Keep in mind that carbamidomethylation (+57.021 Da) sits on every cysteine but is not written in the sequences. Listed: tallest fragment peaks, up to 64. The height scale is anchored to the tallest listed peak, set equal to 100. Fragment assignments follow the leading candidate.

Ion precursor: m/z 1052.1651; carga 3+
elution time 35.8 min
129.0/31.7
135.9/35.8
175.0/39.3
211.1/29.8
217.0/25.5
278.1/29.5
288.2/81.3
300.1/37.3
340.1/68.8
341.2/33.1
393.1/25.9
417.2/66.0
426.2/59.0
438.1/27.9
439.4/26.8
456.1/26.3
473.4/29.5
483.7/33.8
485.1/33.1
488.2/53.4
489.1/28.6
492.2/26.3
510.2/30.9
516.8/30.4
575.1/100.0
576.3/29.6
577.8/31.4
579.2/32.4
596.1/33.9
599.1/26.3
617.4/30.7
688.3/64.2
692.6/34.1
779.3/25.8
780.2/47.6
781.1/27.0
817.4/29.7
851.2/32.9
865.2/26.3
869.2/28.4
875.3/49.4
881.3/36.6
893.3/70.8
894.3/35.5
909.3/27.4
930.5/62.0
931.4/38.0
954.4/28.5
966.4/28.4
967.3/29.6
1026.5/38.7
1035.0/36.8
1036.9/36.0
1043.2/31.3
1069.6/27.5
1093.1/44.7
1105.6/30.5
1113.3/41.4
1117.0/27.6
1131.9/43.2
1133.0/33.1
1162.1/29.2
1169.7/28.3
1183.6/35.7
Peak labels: 575.1 -> y5+; 288.2 -> y2+; 893.3 -> b9+; 417.2 -> y3+; 688.3 -> y6+; 930.5 -> y8+; 488.2 -> y4+; 875.3 -> b9-H2O+; 780.2 -> b8+; 1131.9 -> y20++; 1113.3 -> b21++; 175.0 -> y1+; 1026.5 -> y18++; 931.4 -> y8+ isotope; 135.9 -> Imm-Y; 894.3 -> b9+ isotope; 576.3 -> y5+ isotope; 967.3 -> b19++; 278.1 -> b2+; 781.1 -> b8+ isotope; 865.2 -> a9+; 393.1 -> b3+
Proposed sequence: NYDAGGDSLPLEIGSLSEDQYNQLSAELR (99%)
Modified residues: none
Formula: C134H208N36O52
Monoisotopic mass: 3153.4738 Da
Mass error: -0.1 ppm
Matched intensity: 43%
Backbone bonds with an ion: 13 of 28
Protein match: LD29573p (Rexo5, Q9VRX7)
Position in protein: 106-134
Taxon: Drosophila melanogaster
Order taken from the database: N1-Y2, A4-S8, P10-L11, E12-D19, Q20-Y21, N22-Q23

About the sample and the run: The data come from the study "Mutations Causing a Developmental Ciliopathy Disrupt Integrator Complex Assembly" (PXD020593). Species in the dataset: Drosophila melanogaster and Homo sapiens. Conditions of this sample: strain: S2. Proteins were cut into peptides with trypsin. Instrument = Orbitrap Fusion. Expect fragment mass errors of up to 0.5 m/z.